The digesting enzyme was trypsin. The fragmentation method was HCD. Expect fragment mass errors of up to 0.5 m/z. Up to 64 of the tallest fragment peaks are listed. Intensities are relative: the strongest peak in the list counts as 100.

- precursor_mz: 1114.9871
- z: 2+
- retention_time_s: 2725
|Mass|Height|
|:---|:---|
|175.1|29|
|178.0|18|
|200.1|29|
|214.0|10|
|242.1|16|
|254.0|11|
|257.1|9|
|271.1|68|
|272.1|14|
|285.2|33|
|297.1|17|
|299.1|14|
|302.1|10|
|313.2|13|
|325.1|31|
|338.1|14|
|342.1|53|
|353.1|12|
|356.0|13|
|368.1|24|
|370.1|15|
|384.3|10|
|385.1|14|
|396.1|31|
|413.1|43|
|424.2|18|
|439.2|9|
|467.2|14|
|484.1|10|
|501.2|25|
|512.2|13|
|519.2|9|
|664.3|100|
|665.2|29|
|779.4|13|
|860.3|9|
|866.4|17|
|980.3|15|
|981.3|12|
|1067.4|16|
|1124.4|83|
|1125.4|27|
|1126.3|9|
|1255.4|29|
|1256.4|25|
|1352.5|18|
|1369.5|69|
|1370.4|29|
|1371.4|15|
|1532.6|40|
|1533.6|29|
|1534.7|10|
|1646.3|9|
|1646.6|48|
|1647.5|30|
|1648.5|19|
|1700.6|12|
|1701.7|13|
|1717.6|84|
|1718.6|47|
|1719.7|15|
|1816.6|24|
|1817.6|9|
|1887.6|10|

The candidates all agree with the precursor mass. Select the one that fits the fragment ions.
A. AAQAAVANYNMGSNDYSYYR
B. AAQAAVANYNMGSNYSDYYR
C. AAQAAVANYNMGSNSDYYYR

Select C (AAQAAVANYNMGSNSDYYYR). Matched b and y ions: 19 for A, 19 for B and 21 for C.

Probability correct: 99%
Annotated peaks: 664.3 -> y4 | 1717.6 -> y14 | 1124.4 -> y9 | 1369.5 -> y11 | 271.1 -> b3 | 342.1 -> b4 | 1646.6 -> y13 | 1718.6 -> y14 M+1 | 413.1 -> b5 | 1532.6 -> y12 | 325.1 -> b4-NH3 | 396.1 -> b5-NH3 | 1647.5 -> y13 M+1 | 175.1 -> y1 | 665.2 -> y4 M+1 | 1255.4 -> y10 | 1533.6 -> y12 M+1 | 1370.4 -> y11 M+1 | 1125.4 -> y9 M+1 | 501.2 -> y3 | 1256.4 -> y10 M+1 | 1816.6 -> y15 | 1352.5 -> y11-NH3 | 866.4 -> y6 | 1067.4 -> y8 | 980.3 -> y7 | 385.1 -> a5 | 338.1 -> y2 | 512.2 -> b6 | 1701.7 -> y14-NH3 M+1 | 779.4 -> y5 | 1700.6 -> y14-NH3 | 254.0 -> b3-NH3 | 484.1 -> y3-NH3 or a6 | 1887.6 -> y16 | 1817.6 -> y15 M+1 | 860.3 -> b9